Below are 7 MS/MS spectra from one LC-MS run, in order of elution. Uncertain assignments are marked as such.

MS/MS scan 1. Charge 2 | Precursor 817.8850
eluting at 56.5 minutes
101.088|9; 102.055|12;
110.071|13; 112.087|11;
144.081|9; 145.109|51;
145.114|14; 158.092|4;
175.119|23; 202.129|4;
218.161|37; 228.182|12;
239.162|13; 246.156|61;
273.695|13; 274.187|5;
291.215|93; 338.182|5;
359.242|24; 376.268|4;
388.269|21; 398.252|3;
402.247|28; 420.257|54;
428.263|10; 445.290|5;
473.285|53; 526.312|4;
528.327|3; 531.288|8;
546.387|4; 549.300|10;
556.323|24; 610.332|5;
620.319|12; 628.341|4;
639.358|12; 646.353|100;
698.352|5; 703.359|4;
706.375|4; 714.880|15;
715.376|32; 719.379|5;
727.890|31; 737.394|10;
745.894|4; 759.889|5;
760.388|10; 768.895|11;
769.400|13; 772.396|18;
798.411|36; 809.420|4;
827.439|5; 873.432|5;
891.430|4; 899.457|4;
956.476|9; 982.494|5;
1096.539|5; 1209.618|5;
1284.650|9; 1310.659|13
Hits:
1. [+144.1021]-TLNM[+15.9949]TTS[+79.9663]PEEK[+144.1021]: 0.90
Elemental formula: C59[13C]6H112N15[15N]2O27PS
Matched intensity: 62%
Source protein: GMP synthase [glutamine-hydrolyzing] (Gmps, Q3THK7)
Stretches of unproven order: T5-S7
Assigned peaks: 102.055 E immonium, 145.109 tag ion, 218.161 a1, 246.156 b1, 274.187 y1-NH3, 291.215 y1, 359.242 b2, 402.247 y2-H2O, 420.257 y2, 445.290 a3, 473.285 b3, 531.288 y3-H2O, 549.300 y3, 556.323 b4-CH4SO, 620.319 b4, 628.341 y4-H2O, 646.353 y4, 703.359 b5-H2O, 715.376 y5-H3PO4, 768.895 p-H3PO4++, 769.400 p-H3PO4++ iso1, 891.430 b7-H3PO4

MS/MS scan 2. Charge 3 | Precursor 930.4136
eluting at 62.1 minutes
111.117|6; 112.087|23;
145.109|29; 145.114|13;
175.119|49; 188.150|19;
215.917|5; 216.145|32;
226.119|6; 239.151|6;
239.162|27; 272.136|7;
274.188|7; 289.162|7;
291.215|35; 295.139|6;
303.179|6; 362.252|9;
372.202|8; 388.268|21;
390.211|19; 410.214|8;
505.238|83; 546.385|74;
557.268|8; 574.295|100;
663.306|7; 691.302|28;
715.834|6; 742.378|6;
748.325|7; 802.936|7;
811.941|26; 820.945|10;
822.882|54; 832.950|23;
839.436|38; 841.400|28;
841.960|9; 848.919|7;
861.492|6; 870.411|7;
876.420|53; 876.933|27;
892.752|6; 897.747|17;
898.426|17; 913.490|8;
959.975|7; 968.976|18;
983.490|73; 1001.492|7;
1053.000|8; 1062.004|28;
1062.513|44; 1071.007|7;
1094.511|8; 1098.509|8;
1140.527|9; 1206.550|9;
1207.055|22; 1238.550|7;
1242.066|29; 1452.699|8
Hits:
1. [+144.1021]-ASSDGEGTM[+15.9949]SRPASVDGSPVS[+79.9663]PSTNR: 0.98
Elemental formula: C104[13C]3H178N34[15N]O48PS
Matched intensity: 45%
Source protein: Insulin receptor substrate 1 (Irs1, P35569)
Stretches of unproven order: G5-E6, T8-S21, P22-T24
Assigned peaks: 112.087 R-NH3 immonium, 145.109 tag ion, 175.119 y1, 188.150 a1, 216.145 b1, 272.136 y2-NH3, 289.162 y2, 303.179 b2, 372.202 b3-H2O, 390.211 b3, 505.238 b4, 557.268 y5-NH3, 574.295 y5, 663.306 a6, 691.302 b6, 742.378 y7-H3PO4, 748.325 b7, 839.436 y8-H3PO4, 897.747 p-H3PO4+++, 983.490 y10-H3PO4, 1098.509 y11-H3PO4, 1238.550 y25-H3PO4++, 1452.699 y15-H3PO4

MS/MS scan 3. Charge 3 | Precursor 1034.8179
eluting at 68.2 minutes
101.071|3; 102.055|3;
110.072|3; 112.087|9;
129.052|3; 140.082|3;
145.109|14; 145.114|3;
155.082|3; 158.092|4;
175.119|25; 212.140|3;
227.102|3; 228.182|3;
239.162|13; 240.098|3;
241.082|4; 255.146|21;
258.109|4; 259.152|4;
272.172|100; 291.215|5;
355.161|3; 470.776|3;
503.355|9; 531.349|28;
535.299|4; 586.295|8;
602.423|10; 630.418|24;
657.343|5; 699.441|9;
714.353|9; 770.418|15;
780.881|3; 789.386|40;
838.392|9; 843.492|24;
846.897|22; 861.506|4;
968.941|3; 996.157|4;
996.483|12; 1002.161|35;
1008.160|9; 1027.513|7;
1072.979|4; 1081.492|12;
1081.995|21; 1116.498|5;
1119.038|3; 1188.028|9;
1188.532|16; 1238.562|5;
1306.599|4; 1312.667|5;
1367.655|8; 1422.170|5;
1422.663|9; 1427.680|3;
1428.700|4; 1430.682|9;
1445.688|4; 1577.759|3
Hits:
1. [+144.1021]-NK[+144.1021]VSGS[+79.9663]PEQDDYSSGRQEALGQEPR: 0.80
2. [+144.1021]-NK[+144.1021]VS[+79.9663]GSPEQDDYSSGRQEALGQEPR: 0.20
Source protein: RNA-binding protein 45 (Rbm45, Q8BHN5)
Assigned peaks, assuming the first: 101.071 Q immonium, 102.055 E immonium, 112.087 R-NH3 immonium, 145.109 tag ion, 158.092 y1-NH3, 175.119 y1, 227.102 int(PE), 240.098 int(EQ-H2O), 255.146 y2-NH3, 258.109 int(EQ), 259.152 b1, 272.172 y2, 355.161 int(PEQ), 470.776 b7-H3PO4++, 503.355 a2, 531.349 b2, 535.299 b8-H3PO4++, 586.295 y5, 602.423 a3, 630.418 b3, 699.441 b4-H2O, 714.353 b11-H3PO4++, 770.418 y7, 789.386 y14++, 838.392 y15-NH3++, 843.492 b6-H3PO4, 846.897 y15++, 1002.161 p-H3PO4+++, 1027.513 y9, 1072.979 y19-NH3++, 1081.492 y19++, 1081.995 y19++ iso1, 1188.028 y22-H3PO4++, 1188.532 y22-H3PO4++ iso1, 1312.667 b10-H3PO4, 1577.759 y14

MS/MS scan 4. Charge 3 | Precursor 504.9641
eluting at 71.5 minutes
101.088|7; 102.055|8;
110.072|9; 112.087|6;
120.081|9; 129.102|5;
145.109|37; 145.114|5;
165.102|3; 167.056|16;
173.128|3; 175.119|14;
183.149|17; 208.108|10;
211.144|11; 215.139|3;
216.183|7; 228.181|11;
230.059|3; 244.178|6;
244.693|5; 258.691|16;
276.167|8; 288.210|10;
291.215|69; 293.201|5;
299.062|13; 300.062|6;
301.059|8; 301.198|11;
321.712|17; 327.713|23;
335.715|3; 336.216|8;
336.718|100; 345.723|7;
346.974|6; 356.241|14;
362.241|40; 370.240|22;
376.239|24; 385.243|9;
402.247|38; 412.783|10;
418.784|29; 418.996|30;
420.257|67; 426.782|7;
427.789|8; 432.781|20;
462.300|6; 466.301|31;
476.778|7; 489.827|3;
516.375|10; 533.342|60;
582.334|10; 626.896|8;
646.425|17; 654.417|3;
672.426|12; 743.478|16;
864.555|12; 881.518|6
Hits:
1. [+144.1021]-VK[+144.1021]S[+79.9663]SPLIEK[+144.1021]: 0.60
2. [+144.1021]-VK[+144.1021]SS[+79.9663]PLIEK[+144.1021]: 0.40
Source protein: CapZ-interacting protein (Rcsd1, Q3UZA1)
Assigned peaks, assuming the first: 102.055 E immonium, 145.109 tag ion, 183.149 int(PL-CO), 211.144 int(PL), 216.183 a1, 244.178 b1, 258.691 b2++, 291.215 y1, 293.201 b3-H3PO4++, 336.718 b4-H3PO4++, 385.243 b5-H3PO4++, 402.247 y2-H2O, 420.257 y2, 516.375 b2, 533.342 y3, 646.425 y4, 672.426 b4-H3PO4, 743.478 y5

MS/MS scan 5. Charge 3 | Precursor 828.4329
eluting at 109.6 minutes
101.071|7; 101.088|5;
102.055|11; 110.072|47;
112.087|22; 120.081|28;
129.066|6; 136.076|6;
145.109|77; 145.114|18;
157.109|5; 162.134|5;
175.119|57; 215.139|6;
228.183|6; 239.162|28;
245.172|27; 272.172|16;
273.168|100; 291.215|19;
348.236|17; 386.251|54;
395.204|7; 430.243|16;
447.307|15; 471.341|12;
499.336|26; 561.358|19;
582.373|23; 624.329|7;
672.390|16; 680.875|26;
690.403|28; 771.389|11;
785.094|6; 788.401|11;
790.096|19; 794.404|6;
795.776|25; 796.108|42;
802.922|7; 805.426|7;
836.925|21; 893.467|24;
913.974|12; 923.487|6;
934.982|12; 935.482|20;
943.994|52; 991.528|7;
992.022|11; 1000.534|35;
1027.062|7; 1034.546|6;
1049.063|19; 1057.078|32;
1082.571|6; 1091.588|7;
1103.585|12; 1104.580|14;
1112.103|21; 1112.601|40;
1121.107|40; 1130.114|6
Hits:
1. [+144.1021]-QLLTLS[+79.9663]NELSQARDENK[+144.1021]R: 0.85
2. [+144.1021]-QLLT[+79.9663]LSNELSQARDENK[+144.1021]R: 0.15
Elemental formula: C95[13C]6H176N31[15N]2O37P
Matched intensity: 59%
Source protein: Ezrin (Ezr, P26040)
Stretches of unproven order: T4-E8, S10-R13, N16-K17
Assigned peaks, assuming the first: 101.071 Q immonium, 102.055 E immonium, 112.087 R-NH3 immonium, 145.109 tag ion, 157.109 y1-H2O, 175.119 y1, 215.139 int(LT), 245.172 a1, 273.168 b1, 386.251 b2, 471.341 a3, 499.336 b3, 561.358 y3, 582.373 b4-H2O, 624.329 y9++, 672.390 y4-H2O, 680.875 y10++, 690.403 y4, 788.401 y5-NH3, 795.776 p-H3PO4+++, 796.108 p-H3PO4+++ iso1, 805.426 y5, 836.925 y13-H3PO4++, 893.467 y14-H3PO4++, 943.994 y15-H3PO4++, 1000.534 y16-H3PO4++, 1057.078 y17-H3PO4++

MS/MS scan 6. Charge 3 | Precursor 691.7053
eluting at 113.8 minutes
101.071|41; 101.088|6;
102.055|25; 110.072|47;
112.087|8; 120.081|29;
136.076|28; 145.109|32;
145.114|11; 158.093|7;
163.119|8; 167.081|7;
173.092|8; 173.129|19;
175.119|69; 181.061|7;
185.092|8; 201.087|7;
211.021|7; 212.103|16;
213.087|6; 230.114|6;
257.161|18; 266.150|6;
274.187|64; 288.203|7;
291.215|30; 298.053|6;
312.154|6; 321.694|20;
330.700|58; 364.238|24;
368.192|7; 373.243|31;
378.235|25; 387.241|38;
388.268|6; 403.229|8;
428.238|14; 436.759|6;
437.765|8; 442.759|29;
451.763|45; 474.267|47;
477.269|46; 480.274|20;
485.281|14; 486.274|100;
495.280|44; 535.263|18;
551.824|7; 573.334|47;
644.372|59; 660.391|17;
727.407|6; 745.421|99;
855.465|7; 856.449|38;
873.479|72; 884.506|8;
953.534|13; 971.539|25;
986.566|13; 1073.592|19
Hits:
1. [+144.1021]-K[+144.1021]SSS[+79.9663]LESLQTAVAEVR: 0.60
2. [+144.1021]-K[+144.1021]SS[+79.9663]SLESLQTAVAEVR: 0.25
3. [+144.1021]-K[+144.1021]S[+79.9663]SSLESLQTAVAEVR: 0.05
Source protein: Partitioning defective 3 homolog B (Pard3b, Q9CSB4)
Assigned peaks, assuming the first: 101.071 Q immonium, 102.055 E immonium, 112.087 R-NH3 immonium, 145.109 tag ion, 158.093 y1-NH3, 173.092 int(TA), 175.119 y1, 201.087 int(AE), 212.103 int(QT-H2O), 230.114 int(QT), 257.161 y2-NH3, 274.187 y2, 330.700 b4-H3PO4++, 387.241 b5-H3PO4++, 403.229 y3, 428.238 y8-H2O++, 451.763 b6-H3PO4++, 474.267 y4, 495.280 b7-H3PO4++, 535.263 b7-H2O++, 551.824 b8-H3PO4++, 573.334 y5, 644.372 y6, 660.391 b4-H3PO4, 727.407 y7-H2O, 745.421 y7, 855.465 y8-H2O, 856.449 y8-NH3, 873.479 y8, 986.566 y9, 1073.592 y10

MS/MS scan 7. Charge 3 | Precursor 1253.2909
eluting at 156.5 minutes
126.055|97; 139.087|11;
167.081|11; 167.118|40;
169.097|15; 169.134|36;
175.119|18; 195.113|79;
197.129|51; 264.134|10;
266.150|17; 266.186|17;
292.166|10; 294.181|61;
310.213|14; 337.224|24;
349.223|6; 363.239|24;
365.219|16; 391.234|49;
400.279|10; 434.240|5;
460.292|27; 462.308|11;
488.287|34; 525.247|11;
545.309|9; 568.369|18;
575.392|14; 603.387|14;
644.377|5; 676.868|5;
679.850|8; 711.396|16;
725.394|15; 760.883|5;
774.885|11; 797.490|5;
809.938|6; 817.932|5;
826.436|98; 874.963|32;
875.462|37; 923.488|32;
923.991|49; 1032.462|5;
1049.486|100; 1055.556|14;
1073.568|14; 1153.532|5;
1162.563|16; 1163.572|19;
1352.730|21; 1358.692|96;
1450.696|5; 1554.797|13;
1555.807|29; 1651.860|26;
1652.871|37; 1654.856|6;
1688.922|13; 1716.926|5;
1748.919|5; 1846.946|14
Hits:
1. [+144.1021]-VRVSTETSS[+79.9663]PLS[+79.9663]PPAVPPPPVPVLPGTSSSQTER: 0.35
2. [+144.1021]-VRVS[+79.9663]TETSSPLS[+79.9663]PPAVPPPPVPVLPGTSSSQTER: 0.25
3. [+144.1021]-VRVSTETS[+79.9663]SPLS[+79.9663]PPAVPPPPVPVLPGTSSSQTER: 0.10
4. [+144.1021]-VRVSTET[+79.9663]SSPLS[+79.9663]PPAVPPPPVPVLPGTSSSQTER: 0.10
5. other: 0.20
Assigned peaks, assuming the first: 175.119 y1, 266.150 int(PPA), 292.166 int(PPP), 294.181 int(VPP), 310.213 int(PVL), 365.219 int(PPAV), 391.234 int(VPPP), 400.279 b2, 488.287 int(PPPPV), 525.247 y10++, 568.369 b4-H2O, 603.387 int(PPVPVL), 679.850 y13++, 826.436 y16++, 874.963 y17++, 875.462 y17++ iso1, 923.488 y18++, 923.991 y18++ iso1, 1032.462 y10-NH3, 1049.486 y10, 1073.568 b9-H3PO4, 1153.532 b9-H2O, 1162.563 y11, 1163.572 y11 iso1, 1358.692 y13, 1450.696 b12-H3PO4, 1651.860 y16, 1652.871 y16 iso1, 1748.919 y17

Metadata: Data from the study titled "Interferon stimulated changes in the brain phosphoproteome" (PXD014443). Taxonomy: Mus musculus. Sample conditions: material: primary astrocytes; extract: singly phosphorylated peptides; fraction: 2. Proteolytic enzyme: trypsin. For these measurements the instrument was Q Exactive.